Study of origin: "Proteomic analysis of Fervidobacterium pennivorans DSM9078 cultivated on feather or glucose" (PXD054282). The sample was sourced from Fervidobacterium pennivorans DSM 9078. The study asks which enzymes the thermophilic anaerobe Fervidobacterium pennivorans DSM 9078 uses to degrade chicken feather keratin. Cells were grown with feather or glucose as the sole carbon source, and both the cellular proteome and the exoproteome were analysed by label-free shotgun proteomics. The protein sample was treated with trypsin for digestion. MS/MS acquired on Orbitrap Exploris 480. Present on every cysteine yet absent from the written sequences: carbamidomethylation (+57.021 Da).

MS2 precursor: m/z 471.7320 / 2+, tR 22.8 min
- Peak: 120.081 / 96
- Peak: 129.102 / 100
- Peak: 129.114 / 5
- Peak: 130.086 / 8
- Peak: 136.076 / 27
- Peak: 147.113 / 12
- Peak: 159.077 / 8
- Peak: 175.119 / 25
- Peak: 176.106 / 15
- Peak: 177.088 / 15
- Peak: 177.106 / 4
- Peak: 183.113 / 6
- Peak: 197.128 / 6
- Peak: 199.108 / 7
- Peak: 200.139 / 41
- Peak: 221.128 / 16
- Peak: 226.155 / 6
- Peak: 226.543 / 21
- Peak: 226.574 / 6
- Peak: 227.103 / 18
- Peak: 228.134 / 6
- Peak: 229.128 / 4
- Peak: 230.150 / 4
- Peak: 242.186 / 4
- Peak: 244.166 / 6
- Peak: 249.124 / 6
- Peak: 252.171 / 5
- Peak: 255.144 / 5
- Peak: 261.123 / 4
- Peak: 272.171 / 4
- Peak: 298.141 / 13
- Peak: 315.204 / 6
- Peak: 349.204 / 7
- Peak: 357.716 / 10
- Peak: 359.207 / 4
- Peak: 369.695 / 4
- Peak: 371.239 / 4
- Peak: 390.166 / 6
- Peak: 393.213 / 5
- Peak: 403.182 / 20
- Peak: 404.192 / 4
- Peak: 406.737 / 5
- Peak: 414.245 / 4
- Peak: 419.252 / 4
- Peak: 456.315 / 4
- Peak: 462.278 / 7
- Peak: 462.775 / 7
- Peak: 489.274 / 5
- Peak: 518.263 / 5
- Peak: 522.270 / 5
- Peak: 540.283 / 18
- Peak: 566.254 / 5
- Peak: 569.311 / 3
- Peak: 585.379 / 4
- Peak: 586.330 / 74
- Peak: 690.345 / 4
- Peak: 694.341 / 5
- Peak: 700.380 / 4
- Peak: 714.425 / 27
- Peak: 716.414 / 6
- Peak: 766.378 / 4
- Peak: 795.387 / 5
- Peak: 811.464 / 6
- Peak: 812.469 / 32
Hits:
* FTKYPEAS 0.75
Fragment annotation: 120.081 = imm. F; 136.076 = imm. Y; 159.077 = y2-H2O; 177.088 = y2; 221.128 = a2; 249.124 = b2; 298.141 = int(PEA); 359.207 = b3-H2O; 390.166 = int(YPE); 393.213 = int(TKY); 403.182 = y4; 518.263 = int(KYPE); 522.270 = b4-H2O; 540.283 = b4; 694.341 = y6; 766.378 = b6; 795.387 = y7